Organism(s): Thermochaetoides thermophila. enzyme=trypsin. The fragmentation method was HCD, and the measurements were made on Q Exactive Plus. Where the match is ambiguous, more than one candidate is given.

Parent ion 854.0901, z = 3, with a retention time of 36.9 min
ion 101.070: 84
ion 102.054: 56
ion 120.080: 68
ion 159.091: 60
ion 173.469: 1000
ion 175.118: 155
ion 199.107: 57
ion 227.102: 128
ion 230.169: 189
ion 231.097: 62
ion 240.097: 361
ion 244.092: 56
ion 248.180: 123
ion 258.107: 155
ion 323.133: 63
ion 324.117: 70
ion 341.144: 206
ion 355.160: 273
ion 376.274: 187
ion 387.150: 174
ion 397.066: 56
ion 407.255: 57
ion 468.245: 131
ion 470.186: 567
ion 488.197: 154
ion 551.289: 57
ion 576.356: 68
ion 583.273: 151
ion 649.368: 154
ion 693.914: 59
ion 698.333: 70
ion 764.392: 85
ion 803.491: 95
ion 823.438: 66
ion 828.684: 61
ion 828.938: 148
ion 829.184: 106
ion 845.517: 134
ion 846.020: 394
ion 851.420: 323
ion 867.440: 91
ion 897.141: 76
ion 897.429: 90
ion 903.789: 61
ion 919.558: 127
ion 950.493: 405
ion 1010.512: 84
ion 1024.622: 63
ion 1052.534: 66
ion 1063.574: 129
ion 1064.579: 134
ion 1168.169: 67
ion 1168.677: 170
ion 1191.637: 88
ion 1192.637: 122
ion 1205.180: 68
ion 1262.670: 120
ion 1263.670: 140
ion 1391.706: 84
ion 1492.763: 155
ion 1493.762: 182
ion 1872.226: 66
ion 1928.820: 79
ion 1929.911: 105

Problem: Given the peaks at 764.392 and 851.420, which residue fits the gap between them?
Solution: Gap: 87.028 | Match: serine (S) | Residue mass: 87.032

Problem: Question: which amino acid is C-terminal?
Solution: Residue: arginine (R).

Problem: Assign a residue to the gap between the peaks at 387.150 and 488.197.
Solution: The gap is 101.047, which matches threonine (T), residue mass 101.048.

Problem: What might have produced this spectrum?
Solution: [Acetyl]-SQETIPEQLTEAQIVSDVFLDR (fairly high)

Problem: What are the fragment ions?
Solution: 470.186 -> b_4-18; 950.493 -> y_8; 240.097 -> b_2-18; 851.420 -> y_7; 355.160 -> internal PEQ; 1493.762 -> y_13+i; 387.150 -> b_3; 175.118 -> y_1; 1492.763 -> y_13; 258.107 -> b_2; 649.368 -> y_5; 488.197 -> b_4; 583.273 -> b_5-18; 1263.670 -> y_11+i; 1064.579 -> y_9+i; 468.245 -> internal IPEQ; 1063.574 -> y_9; 1192.637 -> y_10+i; 1262.670 -> y_11; 1191.637 -> y_10; 764.392 -> y_6; 101.070 -> immonium Q; 1391.706 -> y_12; 698.333 -> b_6; 120.080 -> immonium F; 102.054 -> a_1

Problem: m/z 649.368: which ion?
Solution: The peak at m/z 649.368 is the ion y_5, which here means the last 5 residues (VFLDR), charge 1+.

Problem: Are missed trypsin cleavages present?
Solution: Zero.

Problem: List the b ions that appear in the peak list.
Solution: b2, b3, b4 and b6.

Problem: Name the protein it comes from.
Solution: Trafficking protein particle complex II-specific subunit 65 IgD3 domain-containing protein (CTHT_0059970, G0SEW8, Chaetomium thermophilum), residues 2 to 23.